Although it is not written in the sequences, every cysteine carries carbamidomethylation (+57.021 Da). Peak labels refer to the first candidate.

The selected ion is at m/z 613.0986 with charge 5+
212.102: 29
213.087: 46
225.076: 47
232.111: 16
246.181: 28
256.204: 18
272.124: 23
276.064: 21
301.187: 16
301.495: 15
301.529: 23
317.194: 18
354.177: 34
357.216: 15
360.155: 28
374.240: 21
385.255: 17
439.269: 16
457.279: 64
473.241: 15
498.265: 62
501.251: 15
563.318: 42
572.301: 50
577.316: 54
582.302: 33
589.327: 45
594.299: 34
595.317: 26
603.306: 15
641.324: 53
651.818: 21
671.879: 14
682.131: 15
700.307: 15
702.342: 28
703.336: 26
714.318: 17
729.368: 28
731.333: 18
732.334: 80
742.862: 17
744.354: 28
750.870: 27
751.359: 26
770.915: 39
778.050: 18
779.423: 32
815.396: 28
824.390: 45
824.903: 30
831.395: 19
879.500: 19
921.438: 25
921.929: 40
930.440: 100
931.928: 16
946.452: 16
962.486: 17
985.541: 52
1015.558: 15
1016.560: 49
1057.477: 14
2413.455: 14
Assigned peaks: 246.181 = y2 +VK | 374.240 = y3 +Q | 603.306 = y5 +ND | 473.241 = y8(2+) +ARD | 594.299 = y10(2+) +LE | 651.818 = y11(2+) +D | 702.342 = y12(2+) +T | 750.870 = y13(2+) +P | 824.390 = y14(2+) +F | 930.440 = y16(2+) +PD | 744.354 = y20(3+) | 301.187 = b3 +KAT | 457.279 = b5 +GV | 572.301 = b6 +D | 732.334 = b7 +C | 831.395 = b8 +V | 357.216 = y3-NH3 | 815.396 = y14-H2O(2+) | 921.438 = y16-H2O(2+) | 921.929 = y16-NH3(2+) | 439.269 = b5-H2O | 714.318 = b7-H2O | 1057.477 = b11-NH3 | 641.324 = b13-H2O(2+) | 213.087 = int(PD) | 272.124 = int(GVD) | 276.064 = int(DC) | 360.155 = int(PDF)
Proposed peptide: KATGVDCVGDAKPDFPTDLEARDNDQVK
Estimated probability: 0.99
Also possible: none close
Mods: only the fixed ones
Cleavages seen: 15 of 27
Precursor neutral mass: 3060.457 Da
Order not fixed by the main ion series: K1-T3, G4-V5, G9-K12, P13-D14, L19-E20, A21-D23, N24-D25, V27-K28

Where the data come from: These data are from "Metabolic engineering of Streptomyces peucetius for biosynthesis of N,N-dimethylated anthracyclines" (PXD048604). This sample is of Streptomyces peucetius subsp. caesius origin. For digestion, trypsin was used. Fragmentation: HCD; instrument: Q Exactive HF.